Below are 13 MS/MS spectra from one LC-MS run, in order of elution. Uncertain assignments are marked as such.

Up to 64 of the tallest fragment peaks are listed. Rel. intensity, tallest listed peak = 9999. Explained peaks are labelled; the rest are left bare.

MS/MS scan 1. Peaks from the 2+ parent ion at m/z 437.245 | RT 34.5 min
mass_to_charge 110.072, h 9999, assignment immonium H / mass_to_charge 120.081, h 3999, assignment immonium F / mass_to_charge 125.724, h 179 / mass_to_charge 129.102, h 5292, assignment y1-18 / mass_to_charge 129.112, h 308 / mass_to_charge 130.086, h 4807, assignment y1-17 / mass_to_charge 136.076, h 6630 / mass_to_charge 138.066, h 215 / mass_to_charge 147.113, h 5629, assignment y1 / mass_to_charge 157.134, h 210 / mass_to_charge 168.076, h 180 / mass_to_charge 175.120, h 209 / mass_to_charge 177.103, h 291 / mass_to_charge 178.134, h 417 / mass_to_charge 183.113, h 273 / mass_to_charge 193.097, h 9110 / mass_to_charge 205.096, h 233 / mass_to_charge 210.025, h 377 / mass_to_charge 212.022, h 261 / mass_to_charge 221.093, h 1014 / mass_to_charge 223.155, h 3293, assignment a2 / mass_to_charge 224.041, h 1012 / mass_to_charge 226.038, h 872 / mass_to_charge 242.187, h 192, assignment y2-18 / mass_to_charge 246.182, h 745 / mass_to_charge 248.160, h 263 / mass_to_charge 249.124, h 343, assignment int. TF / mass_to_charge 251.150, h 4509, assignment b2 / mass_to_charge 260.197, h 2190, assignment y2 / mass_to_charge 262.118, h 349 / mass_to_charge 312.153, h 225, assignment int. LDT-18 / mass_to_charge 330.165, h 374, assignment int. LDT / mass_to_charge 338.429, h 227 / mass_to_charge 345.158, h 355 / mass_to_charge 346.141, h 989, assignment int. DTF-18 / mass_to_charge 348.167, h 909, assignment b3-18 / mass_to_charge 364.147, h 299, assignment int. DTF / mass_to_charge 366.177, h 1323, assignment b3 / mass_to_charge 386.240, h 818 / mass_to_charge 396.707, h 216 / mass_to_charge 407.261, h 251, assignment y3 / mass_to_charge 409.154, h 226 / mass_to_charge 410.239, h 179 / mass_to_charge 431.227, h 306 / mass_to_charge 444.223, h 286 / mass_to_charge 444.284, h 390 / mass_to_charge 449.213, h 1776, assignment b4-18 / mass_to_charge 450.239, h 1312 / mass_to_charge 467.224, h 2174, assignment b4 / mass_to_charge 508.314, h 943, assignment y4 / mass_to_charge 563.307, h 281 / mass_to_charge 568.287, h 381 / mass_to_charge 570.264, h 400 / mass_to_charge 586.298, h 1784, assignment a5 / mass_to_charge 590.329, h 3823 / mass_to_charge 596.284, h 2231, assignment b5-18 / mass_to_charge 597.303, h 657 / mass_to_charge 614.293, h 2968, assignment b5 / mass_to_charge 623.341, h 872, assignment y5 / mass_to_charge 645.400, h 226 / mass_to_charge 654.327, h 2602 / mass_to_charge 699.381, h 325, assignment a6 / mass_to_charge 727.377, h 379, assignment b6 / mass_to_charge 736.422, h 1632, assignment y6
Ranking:
  HLDTFLK	confident
Protein: Thiopurine S-methyltransferase (TPMT, P51580)

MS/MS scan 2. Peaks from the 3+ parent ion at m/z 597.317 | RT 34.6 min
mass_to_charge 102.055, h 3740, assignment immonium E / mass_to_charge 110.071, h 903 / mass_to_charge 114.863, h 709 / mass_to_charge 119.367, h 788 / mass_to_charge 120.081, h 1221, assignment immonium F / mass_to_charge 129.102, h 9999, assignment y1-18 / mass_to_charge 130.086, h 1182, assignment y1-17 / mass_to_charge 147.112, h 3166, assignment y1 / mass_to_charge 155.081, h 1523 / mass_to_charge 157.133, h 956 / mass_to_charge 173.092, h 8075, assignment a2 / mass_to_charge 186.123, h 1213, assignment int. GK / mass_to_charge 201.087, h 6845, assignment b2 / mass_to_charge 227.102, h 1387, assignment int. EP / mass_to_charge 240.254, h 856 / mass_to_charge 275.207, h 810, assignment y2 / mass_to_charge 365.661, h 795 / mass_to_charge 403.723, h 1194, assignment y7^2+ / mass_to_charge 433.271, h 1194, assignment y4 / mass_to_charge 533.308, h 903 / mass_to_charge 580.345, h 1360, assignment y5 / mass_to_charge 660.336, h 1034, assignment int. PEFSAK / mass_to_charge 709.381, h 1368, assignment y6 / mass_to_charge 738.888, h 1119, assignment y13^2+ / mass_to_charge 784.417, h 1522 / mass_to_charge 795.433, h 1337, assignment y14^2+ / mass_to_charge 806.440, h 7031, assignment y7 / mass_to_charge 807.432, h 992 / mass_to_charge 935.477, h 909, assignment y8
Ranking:
  AELGKDLQEPEFSAKK	confident
Protein: Histamine N-methyltransferase (HNMT, P50135)

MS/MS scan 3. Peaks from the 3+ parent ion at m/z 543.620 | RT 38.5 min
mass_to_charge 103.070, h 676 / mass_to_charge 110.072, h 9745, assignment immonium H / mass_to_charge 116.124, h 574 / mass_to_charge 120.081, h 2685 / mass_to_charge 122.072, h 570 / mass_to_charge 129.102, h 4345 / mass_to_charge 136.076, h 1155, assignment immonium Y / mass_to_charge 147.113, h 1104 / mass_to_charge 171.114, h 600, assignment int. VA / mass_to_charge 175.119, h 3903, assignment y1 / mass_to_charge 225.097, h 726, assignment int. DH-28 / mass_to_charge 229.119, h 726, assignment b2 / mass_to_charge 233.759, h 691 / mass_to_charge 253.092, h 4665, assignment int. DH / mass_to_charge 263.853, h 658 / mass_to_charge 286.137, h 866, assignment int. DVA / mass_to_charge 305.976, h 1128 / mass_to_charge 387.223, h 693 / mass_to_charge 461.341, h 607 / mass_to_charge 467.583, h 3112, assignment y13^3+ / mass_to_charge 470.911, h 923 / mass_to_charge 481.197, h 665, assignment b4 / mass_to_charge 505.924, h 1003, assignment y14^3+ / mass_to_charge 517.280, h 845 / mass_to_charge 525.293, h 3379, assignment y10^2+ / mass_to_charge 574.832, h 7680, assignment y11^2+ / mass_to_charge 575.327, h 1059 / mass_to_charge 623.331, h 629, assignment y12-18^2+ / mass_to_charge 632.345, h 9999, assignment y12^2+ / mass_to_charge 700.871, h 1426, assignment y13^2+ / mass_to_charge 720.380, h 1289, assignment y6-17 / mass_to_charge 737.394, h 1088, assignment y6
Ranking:
  LDHDVAAAVSGVYRR	fairly confident
Protein: Biogenesis of lysosome-related organelles complex 1 subunit 3 (BLOC1S3, Q6QNY0)

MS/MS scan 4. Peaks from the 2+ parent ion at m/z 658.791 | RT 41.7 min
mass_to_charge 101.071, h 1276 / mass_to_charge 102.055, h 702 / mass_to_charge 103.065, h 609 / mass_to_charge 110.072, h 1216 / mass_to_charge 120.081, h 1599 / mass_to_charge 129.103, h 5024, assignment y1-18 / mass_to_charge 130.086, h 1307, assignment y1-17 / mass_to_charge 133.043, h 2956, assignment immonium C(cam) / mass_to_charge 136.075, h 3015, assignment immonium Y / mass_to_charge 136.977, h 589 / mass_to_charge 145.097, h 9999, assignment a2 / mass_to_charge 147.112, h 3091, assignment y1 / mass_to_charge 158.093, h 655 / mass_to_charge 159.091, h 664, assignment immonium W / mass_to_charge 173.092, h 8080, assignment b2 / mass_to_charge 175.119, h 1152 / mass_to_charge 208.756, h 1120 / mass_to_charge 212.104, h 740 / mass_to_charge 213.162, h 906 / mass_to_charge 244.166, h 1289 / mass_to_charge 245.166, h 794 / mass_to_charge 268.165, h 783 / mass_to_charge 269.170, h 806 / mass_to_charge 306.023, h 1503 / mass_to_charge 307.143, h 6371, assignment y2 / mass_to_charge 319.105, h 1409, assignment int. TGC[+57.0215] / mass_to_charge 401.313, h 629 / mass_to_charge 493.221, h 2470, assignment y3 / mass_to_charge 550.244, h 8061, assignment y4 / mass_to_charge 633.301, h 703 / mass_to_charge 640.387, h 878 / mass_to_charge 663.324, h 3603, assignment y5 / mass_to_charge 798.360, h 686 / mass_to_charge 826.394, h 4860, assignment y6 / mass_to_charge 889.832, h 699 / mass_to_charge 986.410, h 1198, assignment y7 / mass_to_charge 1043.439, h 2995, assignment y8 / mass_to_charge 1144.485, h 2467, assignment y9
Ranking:
  TATGC[+57.0215]YIGWC[+57.0215]K	confident
Protein: MICOS complex subunit MIC27 (APOOL, Q6UXV4)

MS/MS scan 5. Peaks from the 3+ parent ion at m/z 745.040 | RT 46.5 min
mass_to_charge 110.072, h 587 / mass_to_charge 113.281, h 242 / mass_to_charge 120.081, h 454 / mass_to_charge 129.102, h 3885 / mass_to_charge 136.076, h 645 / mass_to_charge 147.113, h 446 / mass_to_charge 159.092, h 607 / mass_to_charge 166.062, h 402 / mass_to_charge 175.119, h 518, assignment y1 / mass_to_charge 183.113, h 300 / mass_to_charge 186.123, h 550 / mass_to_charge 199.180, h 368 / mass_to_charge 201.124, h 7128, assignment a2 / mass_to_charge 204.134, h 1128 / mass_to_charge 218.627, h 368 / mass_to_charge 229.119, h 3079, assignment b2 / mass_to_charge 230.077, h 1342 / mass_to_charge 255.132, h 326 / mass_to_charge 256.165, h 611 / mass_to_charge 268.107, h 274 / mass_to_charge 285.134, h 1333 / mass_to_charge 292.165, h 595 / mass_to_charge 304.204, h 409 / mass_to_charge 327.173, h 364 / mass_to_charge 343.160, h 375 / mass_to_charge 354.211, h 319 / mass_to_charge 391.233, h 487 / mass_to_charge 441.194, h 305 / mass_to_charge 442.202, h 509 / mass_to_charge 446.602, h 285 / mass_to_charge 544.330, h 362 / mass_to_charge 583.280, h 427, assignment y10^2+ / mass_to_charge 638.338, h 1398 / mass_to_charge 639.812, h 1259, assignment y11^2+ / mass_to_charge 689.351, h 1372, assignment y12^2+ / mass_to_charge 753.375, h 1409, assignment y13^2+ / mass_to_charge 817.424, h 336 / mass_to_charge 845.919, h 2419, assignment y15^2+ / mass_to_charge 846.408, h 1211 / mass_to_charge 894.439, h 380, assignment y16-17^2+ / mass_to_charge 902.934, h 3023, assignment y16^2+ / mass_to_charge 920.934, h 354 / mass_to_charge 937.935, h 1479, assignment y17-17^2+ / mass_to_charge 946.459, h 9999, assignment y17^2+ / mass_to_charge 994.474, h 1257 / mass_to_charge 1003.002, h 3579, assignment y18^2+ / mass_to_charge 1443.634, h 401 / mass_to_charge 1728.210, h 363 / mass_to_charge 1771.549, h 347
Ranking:
  DILSNGQQVLVC[+57.0215]SQEGSSRR	fairly confident
Protein: ATP-dependent (S)-NAD(P)H-hydrate dehydratase (NAXD, Q8IW45)

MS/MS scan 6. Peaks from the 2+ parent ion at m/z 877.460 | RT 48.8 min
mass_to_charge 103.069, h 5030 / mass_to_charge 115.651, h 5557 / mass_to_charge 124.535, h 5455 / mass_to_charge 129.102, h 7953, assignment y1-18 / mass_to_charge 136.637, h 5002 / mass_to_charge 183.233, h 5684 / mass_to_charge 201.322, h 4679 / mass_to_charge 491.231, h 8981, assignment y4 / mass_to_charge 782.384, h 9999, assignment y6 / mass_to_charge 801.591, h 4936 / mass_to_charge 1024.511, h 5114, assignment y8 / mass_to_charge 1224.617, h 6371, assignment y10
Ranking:
  TSLEVSLLEKYPC[+57.0215]SK	fairly confident
Protein: Proteasome assembly chaperone 1 (PSMG1, O95456)

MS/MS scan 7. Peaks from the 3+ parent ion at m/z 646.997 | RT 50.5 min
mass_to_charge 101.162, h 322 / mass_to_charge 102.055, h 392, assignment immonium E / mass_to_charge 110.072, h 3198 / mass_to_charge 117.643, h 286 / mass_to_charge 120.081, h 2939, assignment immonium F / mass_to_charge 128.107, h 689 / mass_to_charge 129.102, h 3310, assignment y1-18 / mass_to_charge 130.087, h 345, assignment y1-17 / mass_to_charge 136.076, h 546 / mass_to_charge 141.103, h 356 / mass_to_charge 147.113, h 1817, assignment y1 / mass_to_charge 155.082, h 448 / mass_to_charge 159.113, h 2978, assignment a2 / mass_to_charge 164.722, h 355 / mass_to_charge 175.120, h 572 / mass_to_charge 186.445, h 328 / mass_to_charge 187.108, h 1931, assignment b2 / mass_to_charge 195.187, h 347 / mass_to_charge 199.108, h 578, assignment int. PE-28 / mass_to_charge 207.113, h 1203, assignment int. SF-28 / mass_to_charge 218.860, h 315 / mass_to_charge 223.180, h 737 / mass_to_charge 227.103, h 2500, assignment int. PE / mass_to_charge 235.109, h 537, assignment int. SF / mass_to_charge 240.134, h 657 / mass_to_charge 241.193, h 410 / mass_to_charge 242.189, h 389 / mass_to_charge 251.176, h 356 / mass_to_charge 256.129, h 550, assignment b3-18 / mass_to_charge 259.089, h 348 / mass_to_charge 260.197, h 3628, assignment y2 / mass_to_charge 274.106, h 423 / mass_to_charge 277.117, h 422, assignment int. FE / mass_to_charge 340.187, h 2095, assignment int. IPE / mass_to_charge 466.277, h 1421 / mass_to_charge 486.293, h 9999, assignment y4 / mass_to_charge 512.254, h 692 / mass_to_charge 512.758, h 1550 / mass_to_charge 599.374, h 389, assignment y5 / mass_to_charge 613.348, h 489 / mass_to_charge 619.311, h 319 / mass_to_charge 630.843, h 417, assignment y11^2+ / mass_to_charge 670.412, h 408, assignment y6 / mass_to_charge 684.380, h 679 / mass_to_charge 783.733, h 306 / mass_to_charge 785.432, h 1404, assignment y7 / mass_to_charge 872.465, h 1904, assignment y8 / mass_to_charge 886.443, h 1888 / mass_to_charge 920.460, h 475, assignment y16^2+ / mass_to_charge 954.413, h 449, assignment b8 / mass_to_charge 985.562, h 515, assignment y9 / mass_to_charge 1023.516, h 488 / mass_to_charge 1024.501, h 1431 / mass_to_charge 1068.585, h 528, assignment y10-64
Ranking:
  VSSFEEKM[+15.9949]ISDAIPELK	confident
Protein: Malate dehydrogenase, mitochondrial (MDH2, P40926)

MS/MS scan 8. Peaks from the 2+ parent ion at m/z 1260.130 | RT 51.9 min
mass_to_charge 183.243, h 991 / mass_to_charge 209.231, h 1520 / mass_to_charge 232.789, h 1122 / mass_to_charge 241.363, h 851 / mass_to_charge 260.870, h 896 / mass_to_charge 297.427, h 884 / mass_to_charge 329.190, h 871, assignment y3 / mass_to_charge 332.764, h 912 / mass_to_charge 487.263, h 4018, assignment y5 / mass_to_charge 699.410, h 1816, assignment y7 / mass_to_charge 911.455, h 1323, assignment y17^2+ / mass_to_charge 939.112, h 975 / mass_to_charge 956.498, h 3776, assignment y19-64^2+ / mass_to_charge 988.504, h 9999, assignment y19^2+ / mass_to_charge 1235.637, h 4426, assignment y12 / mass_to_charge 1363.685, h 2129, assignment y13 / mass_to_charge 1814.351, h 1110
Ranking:
  VLGC[+57.0215]NPGPM[+15.9949]TLQGTNTYLVGTGPR	fairly confident
Protein: Endoribonuclease LACTB2 (LACTB2, Q53H82)

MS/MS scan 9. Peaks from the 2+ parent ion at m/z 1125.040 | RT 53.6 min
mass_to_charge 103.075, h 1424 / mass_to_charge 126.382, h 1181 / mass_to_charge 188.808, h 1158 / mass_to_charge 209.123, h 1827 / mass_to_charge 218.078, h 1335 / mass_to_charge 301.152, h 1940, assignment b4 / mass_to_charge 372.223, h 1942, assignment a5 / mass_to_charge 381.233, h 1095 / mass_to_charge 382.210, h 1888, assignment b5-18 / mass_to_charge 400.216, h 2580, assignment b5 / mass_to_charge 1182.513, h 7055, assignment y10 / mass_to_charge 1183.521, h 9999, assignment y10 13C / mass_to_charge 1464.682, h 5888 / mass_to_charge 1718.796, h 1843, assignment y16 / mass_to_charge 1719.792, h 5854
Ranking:
  TAAGVMPSAPAIPGTNMYNTER	tentative

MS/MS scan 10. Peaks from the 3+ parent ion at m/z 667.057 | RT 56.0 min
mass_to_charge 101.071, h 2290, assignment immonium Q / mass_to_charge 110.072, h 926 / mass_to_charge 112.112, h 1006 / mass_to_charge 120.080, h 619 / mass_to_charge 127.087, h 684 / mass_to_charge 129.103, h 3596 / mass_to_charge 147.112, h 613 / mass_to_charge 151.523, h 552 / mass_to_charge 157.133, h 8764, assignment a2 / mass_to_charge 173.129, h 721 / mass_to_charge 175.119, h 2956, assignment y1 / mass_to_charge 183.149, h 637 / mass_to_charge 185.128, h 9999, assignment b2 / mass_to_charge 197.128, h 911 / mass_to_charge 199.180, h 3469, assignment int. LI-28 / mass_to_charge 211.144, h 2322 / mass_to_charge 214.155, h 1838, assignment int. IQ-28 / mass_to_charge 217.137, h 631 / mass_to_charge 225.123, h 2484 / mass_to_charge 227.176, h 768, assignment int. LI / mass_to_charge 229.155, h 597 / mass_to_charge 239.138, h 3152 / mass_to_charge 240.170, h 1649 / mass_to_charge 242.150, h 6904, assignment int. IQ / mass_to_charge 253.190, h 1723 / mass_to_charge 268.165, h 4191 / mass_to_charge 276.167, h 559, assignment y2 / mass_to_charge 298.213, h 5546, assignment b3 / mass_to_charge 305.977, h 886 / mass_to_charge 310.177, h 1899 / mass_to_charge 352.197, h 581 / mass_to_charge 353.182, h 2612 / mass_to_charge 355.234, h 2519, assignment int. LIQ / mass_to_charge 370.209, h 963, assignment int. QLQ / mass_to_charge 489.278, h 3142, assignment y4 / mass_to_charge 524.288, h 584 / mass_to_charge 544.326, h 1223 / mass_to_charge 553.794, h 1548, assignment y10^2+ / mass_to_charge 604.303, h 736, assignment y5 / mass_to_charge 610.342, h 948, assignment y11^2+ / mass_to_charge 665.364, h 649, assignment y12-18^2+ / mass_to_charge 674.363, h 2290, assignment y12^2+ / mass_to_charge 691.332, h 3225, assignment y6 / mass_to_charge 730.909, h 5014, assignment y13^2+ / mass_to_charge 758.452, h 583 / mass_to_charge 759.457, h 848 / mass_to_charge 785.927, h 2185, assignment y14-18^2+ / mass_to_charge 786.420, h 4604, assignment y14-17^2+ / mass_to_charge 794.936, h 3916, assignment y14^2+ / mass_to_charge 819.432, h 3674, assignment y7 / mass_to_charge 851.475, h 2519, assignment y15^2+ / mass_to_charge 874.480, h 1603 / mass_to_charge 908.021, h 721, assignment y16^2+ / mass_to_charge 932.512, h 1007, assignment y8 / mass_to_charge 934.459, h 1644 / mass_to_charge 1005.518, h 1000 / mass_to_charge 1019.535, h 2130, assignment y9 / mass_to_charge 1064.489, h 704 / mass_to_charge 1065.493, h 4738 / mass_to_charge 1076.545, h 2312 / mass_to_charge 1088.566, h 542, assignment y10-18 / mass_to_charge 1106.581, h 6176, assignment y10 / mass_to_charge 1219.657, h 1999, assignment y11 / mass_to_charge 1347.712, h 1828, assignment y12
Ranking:
  LALIQLQISSIKSDNVTR	confident
Protein: Omega-amidase NIT2 (NIT2, Q9NQR4)

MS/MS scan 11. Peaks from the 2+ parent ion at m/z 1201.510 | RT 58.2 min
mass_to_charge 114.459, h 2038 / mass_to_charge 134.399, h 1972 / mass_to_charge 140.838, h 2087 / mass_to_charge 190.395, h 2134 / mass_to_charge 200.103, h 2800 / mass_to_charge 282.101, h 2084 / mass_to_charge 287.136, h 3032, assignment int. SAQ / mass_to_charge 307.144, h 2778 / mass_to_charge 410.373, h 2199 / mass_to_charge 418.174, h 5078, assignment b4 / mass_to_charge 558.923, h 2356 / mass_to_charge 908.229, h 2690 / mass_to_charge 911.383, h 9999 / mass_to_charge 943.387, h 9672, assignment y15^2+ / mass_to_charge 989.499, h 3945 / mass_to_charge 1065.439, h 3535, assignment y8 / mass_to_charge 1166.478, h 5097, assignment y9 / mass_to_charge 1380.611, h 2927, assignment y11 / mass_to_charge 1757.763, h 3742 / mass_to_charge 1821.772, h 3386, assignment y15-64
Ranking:
  MSAQVPM[+15.9949]NM[+15.9949]TITGC[+57.0215]MMTFYR	fairly confident
Protein: Sideroflexin-1 (SFXN1, Q9H9B4)

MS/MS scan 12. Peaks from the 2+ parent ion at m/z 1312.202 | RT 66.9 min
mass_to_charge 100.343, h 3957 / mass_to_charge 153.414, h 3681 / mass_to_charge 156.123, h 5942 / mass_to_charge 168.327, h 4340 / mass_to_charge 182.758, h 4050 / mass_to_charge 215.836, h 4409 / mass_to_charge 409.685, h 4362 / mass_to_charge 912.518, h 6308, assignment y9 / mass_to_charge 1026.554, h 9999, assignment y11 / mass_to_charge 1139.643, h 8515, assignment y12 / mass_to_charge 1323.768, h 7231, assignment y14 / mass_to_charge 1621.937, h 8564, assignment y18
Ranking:
  GM[+15.9949]GSGQLQNLGAAVAILGGPGTVQGVVR	tentative

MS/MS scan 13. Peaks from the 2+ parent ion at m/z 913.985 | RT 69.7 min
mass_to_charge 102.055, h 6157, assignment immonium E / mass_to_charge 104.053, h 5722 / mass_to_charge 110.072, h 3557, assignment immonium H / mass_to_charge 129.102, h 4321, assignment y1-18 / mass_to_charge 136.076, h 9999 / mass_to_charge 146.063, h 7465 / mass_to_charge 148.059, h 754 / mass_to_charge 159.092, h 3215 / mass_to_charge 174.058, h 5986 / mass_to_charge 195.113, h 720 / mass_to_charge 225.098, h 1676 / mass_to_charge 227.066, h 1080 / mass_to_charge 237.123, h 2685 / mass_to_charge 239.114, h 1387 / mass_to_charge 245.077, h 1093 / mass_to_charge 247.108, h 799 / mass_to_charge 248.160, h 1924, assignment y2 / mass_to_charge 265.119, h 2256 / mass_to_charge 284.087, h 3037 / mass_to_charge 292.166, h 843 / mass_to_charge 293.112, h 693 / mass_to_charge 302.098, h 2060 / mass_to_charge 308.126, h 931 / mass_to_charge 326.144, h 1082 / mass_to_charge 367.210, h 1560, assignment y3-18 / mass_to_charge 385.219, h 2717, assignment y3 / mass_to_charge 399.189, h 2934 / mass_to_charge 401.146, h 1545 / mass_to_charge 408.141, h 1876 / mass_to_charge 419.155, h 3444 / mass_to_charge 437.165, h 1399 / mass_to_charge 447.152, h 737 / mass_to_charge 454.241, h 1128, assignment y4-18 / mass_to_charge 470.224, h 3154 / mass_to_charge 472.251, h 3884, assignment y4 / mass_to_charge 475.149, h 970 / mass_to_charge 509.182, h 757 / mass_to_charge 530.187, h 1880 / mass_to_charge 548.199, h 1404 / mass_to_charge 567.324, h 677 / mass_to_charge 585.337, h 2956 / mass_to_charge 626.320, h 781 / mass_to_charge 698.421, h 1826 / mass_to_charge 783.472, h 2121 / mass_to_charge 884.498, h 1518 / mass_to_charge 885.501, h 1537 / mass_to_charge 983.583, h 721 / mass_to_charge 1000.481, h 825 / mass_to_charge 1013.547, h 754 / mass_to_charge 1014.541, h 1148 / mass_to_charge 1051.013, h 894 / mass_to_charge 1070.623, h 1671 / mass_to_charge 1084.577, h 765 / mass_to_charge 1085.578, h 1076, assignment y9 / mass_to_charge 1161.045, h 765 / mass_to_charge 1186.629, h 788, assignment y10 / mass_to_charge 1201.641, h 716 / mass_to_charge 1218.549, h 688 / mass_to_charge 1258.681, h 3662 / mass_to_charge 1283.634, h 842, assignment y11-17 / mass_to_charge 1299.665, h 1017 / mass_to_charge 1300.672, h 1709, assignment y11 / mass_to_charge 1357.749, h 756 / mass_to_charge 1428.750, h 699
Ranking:
  TAQIINTQDLEKSHTK	fairly confident
Protein: Centromere-associated protein E (CENPE, Q02224)

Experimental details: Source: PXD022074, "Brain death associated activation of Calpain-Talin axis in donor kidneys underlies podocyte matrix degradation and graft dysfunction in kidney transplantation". Species: Homo sapiens. Sample details: run type: fraction series; material: kidney cortex biopsy, pooled; fraction: gel slice 17. The proteins had been digested by trypsin. Mass spectrometer: Q Exactive HF.